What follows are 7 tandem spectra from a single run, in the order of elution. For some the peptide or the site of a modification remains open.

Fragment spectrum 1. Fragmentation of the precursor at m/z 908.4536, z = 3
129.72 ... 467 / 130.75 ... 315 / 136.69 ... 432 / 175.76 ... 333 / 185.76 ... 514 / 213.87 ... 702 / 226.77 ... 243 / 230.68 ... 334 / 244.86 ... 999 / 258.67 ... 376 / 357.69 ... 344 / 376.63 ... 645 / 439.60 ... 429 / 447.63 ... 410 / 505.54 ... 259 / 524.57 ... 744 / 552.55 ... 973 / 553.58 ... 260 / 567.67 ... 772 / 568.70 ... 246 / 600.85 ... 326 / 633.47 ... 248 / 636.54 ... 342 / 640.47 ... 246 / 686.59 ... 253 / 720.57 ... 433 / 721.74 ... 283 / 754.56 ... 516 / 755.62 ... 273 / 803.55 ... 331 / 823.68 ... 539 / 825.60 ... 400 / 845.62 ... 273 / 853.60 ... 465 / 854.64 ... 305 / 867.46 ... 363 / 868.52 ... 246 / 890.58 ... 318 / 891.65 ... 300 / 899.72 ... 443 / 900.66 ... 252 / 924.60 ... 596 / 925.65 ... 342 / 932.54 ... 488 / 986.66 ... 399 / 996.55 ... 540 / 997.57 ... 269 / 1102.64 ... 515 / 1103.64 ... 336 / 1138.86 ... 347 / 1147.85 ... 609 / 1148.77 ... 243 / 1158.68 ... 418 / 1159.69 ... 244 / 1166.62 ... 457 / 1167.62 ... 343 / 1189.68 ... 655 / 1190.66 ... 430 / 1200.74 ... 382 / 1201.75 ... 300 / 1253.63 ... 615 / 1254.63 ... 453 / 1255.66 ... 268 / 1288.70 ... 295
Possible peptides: {"VLYAPGKATNAGGVAVSGLEM[+15.9949]SQNSER via the M+1 peak": "99%"}
Bond coverage: 9 of 26; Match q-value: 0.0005; From protein: Glutamate dehydrogenase (A0A913XDK2); Position in protein: 366-392; Measured neutral mass: 2722.339 Da (M+1 peak)
Fragment assignments: 505.54 y4, 600.85 b13^2, 633.47 y5, 720.57 y6, 845.62 y17-H2O^2, 867.46 y7, 868.52 y7 13C, 996.55 y8, 1138.86 y23^2, 1166.62 y10, 1167.62 y10 13C, 1200.74 b13, 1201.75 b13 13C, 1253.63 y11, 1254.63 y11 13C

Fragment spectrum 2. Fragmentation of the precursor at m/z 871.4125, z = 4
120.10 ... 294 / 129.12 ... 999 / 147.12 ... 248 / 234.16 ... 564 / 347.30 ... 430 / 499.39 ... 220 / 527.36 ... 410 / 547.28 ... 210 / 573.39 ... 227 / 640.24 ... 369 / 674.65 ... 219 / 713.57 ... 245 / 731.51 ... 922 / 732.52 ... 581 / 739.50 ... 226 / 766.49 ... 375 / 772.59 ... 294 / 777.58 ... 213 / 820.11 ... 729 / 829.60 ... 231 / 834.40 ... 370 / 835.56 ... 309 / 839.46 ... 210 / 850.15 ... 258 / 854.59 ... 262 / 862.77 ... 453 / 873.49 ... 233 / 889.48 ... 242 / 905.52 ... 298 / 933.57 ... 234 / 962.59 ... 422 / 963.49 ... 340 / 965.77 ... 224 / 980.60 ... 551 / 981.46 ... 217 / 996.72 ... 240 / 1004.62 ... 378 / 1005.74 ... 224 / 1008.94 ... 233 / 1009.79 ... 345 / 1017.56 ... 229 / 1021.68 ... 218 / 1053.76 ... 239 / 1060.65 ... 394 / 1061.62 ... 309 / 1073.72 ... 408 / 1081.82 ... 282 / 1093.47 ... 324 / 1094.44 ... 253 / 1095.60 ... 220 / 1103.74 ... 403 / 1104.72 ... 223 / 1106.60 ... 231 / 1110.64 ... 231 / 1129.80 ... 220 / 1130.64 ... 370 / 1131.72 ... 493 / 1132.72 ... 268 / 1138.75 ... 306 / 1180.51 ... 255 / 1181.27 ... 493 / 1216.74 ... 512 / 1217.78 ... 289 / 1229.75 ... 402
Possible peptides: not identified
Measured neutral mass: 3481.621 Da

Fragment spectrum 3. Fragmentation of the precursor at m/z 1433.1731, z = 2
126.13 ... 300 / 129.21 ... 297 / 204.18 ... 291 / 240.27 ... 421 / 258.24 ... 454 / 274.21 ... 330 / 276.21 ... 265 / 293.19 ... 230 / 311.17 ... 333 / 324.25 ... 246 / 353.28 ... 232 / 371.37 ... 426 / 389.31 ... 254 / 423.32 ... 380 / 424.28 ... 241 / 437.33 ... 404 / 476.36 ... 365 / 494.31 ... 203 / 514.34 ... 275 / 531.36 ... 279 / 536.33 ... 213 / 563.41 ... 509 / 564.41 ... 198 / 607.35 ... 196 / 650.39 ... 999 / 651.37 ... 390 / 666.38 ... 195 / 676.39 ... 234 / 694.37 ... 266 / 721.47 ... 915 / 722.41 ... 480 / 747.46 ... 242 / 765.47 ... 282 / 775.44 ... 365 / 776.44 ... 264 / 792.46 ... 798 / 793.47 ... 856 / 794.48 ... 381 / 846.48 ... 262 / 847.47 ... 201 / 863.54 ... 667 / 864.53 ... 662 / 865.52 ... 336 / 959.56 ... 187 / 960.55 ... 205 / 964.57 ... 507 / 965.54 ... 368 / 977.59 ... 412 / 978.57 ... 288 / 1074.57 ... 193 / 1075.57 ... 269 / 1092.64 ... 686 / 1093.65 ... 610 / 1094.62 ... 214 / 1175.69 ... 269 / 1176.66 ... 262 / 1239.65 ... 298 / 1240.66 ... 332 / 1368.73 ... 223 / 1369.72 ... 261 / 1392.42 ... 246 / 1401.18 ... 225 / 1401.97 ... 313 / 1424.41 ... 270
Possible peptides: {"EKLC[+57.0215]YVALDFEQEM[+15.9949]Q[+0.9840]TAAASSSLEK": "60%", "EKLC[+57.0215]YVALDFEQEM[+15.9949]QTAAASSSLEK via the M+1 peak": "30%"}
From protein: Actin (A0A913Y8A7); Position in protein: 215-239; Measured neutral mass: 2864.332 Da
Fragment assignments (top candidate): 129.21 y1-H2O, 240.27 b2-H2O, 258.24 b2, 276.21 y2, 353.28 b3-H2O, 371.37 b3, 389.31 y3, 476.36 y4, 514.34 b4-NH3, 531.36 b4, 563.41 y5, 564.41 y5 13C, 650.39 y6, 651.37 y6 13C, 666.38 a5, 676.39 b5-H2O, 694.37 b5, 721.47 y7, 722.41 y7 13C, 765.47 a6, 775.44 b6-H2O, 792.46 y8, 793.47 b6, 794.48 b6 13C, 846.48 b7-H2O or y9-NH3, 863.54 y9, 959.56 b8-H2O, 960.55 b8-NH3, 964.57 y10, 965.54 y10 13C, 977.59 b8, 978.57 b8 13C, 1074.57 b9-H2O, 1075.57 b9-NH3 or y11-H2O, 1092.64 b9, 1093.65 y11, 1094.62 y11 13C, 1239.65 b10, 1240.66 y12, 1368.73 b11, 1369.72 y13, 1424.41 prec-H2O^2

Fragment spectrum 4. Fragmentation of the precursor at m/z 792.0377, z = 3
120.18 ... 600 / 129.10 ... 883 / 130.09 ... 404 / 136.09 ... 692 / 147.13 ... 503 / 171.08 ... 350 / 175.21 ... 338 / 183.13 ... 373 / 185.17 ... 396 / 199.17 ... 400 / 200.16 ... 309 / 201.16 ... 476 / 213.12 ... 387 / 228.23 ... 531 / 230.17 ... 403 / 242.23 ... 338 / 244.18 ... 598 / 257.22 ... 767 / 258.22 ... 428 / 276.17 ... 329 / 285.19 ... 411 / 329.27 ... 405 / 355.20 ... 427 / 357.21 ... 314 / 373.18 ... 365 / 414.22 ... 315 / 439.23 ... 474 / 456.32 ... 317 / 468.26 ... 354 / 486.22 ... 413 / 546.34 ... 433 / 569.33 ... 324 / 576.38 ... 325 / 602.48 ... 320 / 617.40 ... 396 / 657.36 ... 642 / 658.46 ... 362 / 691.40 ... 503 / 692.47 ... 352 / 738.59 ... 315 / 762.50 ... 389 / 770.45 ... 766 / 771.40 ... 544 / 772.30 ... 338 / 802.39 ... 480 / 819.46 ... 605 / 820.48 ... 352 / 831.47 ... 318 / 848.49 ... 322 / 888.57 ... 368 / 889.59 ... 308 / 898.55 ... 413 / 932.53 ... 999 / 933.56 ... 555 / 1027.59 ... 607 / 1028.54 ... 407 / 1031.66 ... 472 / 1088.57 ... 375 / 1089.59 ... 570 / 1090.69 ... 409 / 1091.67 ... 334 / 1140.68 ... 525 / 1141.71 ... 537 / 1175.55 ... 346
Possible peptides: {"[+57.0215]-NLEDQLAETQDQLQDETQAK": "60%", "NLE[+57.0215]DQLAETQDQLQDETQAK": "5%", "another sequence or form": "35%"}
Measured neutral mass: 2373.091 Da
Fragment assignments (top candidate): 147.13 y1, 257.22 a2, 285.19 b2, 414.22 b3, 576.38 y5, 657.36 b5, 658.46 b5 13C, 691.40 y6, 770.45 b6, 819.46 y7, 820.48 y7 13C, 932.53 y8, 933.56 y8 13C, 1175.55 y10

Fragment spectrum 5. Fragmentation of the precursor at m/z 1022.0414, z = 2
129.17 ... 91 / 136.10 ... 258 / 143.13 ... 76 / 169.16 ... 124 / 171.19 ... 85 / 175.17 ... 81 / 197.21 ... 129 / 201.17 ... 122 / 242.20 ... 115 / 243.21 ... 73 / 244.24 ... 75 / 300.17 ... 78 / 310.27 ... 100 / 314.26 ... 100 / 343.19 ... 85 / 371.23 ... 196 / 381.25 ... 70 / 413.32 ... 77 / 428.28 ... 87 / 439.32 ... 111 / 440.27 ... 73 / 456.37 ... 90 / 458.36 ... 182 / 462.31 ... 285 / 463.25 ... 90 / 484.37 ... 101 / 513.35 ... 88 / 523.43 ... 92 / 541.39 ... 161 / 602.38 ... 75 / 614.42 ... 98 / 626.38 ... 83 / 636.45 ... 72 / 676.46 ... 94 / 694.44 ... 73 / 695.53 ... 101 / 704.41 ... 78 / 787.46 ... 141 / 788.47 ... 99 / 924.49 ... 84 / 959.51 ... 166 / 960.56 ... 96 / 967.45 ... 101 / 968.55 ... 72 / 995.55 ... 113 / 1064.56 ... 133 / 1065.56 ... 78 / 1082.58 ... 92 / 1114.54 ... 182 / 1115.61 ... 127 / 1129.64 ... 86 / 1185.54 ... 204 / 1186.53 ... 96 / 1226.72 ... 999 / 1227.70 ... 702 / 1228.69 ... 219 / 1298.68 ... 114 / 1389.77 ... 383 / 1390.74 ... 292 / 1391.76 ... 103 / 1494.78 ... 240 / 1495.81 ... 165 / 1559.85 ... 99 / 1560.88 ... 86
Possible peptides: {"GIAELGIYPAVD[+57.0215]PLDSISR": "70%", "another sequence or form": "30%"}
Measured neutral mass: 2042.068 Da
Fragment assignments: 136.10 imm Y, 143.13 a2, 171.19 b2, 175.17 y1, 242.20 b3, 244.24 y2-H2O, 343.19 a4, 371.23 b4, 456.37 a5, 462.31 y4, 463.25 y4 13C, 484.37 b5, 513.35 a6, 523.43 b6-H2O, 541.39 b6, 626.38 a7, 636.45 b7-H2O, 695.53 y12^2, 787.46 y7, 959.51 y8, 960.56 y8 13C, 1129.64 y10, 1226.72 y11, 1227.70 y11 13C, 1389.77 y12, 1390.74 y12 13C, 1559.85 y14, 1560.88 y14 13C

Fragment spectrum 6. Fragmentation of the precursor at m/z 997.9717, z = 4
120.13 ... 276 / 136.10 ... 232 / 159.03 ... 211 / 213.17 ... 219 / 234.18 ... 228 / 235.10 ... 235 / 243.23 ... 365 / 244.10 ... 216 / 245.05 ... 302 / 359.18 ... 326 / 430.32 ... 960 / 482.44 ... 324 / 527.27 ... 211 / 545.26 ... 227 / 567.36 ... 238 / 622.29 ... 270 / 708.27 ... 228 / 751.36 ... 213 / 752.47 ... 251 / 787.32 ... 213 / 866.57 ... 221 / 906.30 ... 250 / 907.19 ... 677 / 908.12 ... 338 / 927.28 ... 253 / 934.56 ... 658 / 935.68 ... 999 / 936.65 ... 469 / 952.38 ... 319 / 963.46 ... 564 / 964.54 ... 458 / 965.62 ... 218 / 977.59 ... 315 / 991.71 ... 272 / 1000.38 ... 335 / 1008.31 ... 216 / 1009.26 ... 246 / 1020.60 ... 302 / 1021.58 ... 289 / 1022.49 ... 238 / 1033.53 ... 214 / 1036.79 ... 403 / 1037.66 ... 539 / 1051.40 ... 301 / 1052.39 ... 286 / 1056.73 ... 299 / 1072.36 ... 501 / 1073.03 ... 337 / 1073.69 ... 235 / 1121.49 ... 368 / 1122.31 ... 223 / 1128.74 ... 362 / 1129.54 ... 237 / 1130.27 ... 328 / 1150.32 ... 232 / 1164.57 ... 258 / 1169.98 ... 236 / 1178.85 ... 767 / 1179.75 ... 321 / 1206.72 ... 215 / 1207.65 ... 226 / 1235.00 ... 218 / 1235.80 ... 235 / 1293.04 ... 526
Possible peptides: {"ADDGADYDEVIEINLDELEPH[+57.0215]VNGPFTPDLAHPVSK": "50%", "ADDGADYDEVIEINLDELE[+57.0215]PHVNGPFTPDLAHPVSK": "10%", "another sequence or form": "40%"}
Measured neutral mass: 3987.858 Da
Fragment assignments (top candidate): 120.13 imm F, 136.10 imm Y, 159.03 a2, 234.18 y2, 359.18 b4, 430.32 y4, 482.44 y9^2, 527.27 b6-H2O, 545.26 b6, 567.36 y5, 708.27 b7, 751.36 y7, 866.57 y8, 935.68 y17^2, 952.38 b9, 963.46 y9, 1000.38 y18^2, 1033.53 b10-H2O, 1051.40 b10, 1056.73 y19^2, 1121.49 y20^2, 1164.57 b11, 1178.85 y21^2, 1235.00 y22^2

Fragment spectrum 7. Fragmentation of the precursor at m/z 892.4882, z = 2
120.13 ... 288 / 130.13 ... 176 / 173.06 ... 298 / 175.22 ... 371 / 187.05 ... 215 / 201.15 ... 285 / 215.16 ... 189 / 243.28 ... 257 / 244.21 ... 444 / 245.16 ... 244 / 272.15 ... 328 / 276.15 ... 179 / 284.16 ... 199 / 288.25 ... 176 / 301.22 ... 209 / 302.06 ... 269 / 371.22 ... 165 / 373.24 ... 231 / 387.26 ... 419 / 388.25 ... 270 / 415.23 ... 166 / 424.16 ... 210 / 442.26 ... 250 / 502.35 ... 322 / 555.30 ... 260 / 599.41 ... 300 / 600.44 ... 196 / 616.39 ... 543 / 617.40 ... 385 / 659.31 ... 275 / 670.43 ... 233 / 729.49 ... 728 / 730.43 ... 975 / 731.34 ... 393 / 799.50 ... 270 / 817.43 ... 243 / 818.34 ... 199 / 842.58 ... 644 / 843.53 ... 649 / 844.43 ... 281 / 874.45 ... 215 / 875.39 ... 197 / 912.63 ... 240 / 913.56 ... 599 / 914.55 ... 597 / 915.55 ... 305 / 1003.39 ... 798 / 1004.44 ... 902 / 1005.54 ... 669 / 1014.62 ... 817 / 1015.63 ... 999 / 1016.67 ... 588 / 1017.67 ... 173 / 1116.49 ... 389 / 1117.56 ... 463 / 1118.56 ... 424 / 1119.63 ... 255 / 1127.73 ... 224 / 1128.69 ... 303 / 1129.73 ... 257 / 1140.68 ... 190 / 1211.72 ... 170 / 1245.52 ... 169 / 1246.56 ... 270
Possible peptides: {"[+57.0215]-DVTSLADILEAPEIIK": "35%", "another sequence or form": "65%"}
Measured neutral mass: 1782.962 Da
Fragment assignments: 130.13 y1-NH3, 173.06 b1, 244.21 a2, 272.15 b2, 373.24 y3 or b3, 442.26 b4-H2O, 502.35 y4, 555.30 b5-H2O, 599.41 y5, 670.43 y6, 799.50 y7, 912.63 y8, 1140.68 y10, 1211.72 y11

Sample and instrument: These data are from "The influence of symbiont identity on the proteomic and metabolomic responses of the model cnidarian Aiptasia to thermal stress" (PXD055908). Organism of origin: Exaiptasia diaphana. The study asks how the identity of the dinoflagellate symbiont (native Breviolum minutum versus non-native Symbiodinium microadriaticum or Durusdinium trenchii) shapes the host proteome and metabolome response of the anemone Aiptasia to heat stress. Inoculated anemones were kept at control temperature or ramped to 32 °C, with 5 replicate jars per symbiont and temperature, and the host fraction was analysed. Conditions of this sample: material: host tissue fraction (symbionts removed). Enzymatic digestion was performed using trypsin. Acquired on Orbitrap Fusion Lumos with HCD. Fragment m/z values are accurate only to about 0.5.